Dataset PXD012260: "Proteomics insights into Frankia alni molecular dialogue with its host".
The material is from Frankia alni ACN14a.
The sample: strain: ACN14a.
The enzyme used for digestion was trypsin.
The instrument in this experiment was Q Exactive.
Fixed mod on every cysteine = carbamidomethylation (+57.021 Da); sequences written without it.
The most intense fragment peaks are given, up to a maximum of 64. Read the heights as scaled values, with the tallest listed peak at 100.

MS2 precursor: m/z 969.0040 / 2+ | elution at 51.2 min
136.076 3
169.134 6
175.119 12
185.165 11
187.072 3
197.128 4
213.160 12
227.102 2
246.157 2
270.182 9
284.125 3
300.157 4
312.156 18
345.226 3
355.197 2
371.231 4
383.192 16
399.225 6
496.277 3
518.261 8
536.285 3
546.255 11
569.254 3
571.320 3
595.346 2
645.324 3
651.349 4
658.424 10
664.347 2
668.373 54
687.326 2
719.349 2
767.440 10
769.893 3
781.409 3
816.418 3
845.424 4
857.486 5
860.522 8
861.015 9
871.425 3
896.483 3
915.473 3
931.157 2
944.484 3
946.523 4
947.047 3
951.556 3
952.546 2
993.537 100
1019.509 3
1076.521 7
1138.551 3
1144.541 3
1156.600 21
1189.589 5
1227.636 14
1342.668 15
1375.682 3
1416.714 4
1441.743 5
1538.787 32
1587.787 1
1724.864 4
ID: VLGEPVDAYPEVPPEVAR
Reliability: 99%
Chemical formula: C88H137N21O28; Calculated mass: 1935.9942 Da; Organism: Frankia alni; Measured neutral mass: 1935.993 Da; Order not shown by the fragments: V1-L2, P14-E15
Identified fragments: {"immonium Y": 136.08, "int(PV-CO)": 169.13, "y1": 175.12, "a2": 185.17, "int(GE)": 187.07, "int(PV)": 197.13, "b2": 213.16, "int(EP)": 227.10, "y2": 246.16, "b3": 270.18, "int(GEP)": 284.13, "int(LGE)": 300.16, "int(PVD)": 312.16, "y3": 345.23, "a4": 371.23, "int(GEPV)": 383.19, "b4": 399.23, "b5": 496.28, "int(PVDAY)": 546.26, "y5": 571.32, "b6": 595.35, "y6-NH3": 651.35, "y6": 668.37, "y7": 767.44, "y14^2": 769.89, "b8": 781.41, "y8": 896.48, "y9": 993.54, "y10": 1156.60, "y11": 1227.64, "y12": 1342.67, "y13": 1441.74, "y14": 1538.79, "y16": 1724.86}